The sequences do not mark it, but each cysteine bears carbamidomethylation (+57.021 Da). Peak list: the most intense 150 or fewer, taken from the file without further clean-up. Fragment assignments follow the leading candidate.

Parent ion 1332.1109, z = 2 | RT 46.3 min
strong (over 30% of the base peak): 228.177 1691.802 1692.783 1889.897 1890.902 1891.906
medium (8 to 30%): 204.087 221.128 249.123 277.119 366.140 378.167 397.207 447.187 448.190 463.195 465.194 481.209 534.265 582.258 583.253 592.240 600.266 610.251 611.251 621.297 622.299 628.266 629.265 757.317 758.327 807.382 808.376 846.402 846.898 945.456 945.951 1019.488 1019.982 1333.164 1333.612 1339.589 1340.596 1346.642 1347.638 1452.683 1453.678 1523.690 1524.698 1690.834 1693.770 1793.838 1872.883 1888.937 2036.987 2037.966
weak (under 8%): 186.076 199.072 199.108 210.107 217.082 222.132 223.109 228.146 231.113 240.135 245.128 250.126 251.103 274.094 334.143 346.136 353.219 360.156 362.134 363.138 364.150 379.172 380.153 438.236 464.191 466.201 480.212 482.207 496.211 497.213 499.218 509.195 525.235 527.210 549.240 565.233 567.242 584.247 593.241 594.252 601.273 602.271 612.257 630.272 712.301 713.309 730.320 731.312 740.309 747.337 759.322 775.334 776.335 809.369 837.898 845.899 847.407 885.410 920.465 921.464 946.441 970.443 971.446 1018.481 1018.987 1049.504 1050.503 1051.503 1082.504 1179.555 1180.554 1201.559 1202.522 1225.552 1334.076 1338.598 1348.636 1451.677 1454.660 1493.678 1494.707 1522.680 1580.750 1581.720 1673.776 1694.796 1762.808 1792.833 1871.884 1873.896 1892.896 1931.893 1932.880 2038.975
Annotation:
* 397.207 = y3
* 534.265 = y4
* 621.297 = y5
* 807.382 = y6
* 920.465 = y7
* 1049.504 = y8
* 1338.598 = y10
* 1451.677 = y11
* 1522.680 = y12
* 845.899 = y14^2
* 1018.481 = y17^2
* 249.123 = b2
* 378.167 = b3
* 465.194 = b4
* 628.266 = b5
* 775.334 = b6
* 1673.776 = y14-17
* 1871.884 = y16-17
* 231.113 = b2-18
* 360.156 = b3-18
* 447.187 = b4-18
* 610.251 = b5-18
* 757.317 = b6-18
* 221.128 = a2
* 600.266 = a5
* 747.337 = a6
* 240.135 = internal PAA
* 353.219 = internal PAAL
* 364.150 = internal FES
* 438.236 = internal PTPAA
* 527.210 = internal FESY
* 222.132 = a2 13C
* 250.126 = b2 13C
* 379.172 = b3 13C
* 448.190 = b4-18 13C
* 466.201 = b4 13C
* 601.273 = a5 13C
* 611.251 = b5-18 13C
* 612.257 = b5-18 13C2
* 622.299 = y5 13C
* 758.327 = b6-18 13C
* 776.335 = b6 13C
* 921.464 = y7 13C
* 1018.987 = y17^2 13C
* 1019.488 = y17^2 13C2
* 1019.982 = y17^2 13C3
* 1050.503 = y8 13C
* 1051.503 = y8 13C2
* 1452.683 = y11 13C
* 1453.678 = y11 13C2
* 1872.883 = y16-17 13C
* 1873.896 = y16-17 13C2
Candidates, best first:
1) TFESYFPTPAALCEELWSHSYK 99%
Modifications: only the fixed ones
Calculated mass: 2662.2050 Da
Precursor mass error: +0.8 ppm
Matched intensity: 32%
Neutral mass: 2662.207 Da

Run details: Species: Equus caballus. Ejaculates separated into seminal plasma and sperm pellet; proteins digested and analysed by Vanquish nanoLC with Orbitrap Exploris 240 in DDA mode; Sequest HT search against horse UniProt proteome, 1% FDR. The sample: material: seminal plasma. The enzyme used for digestion was trypsin. Ions fragmented via HCD.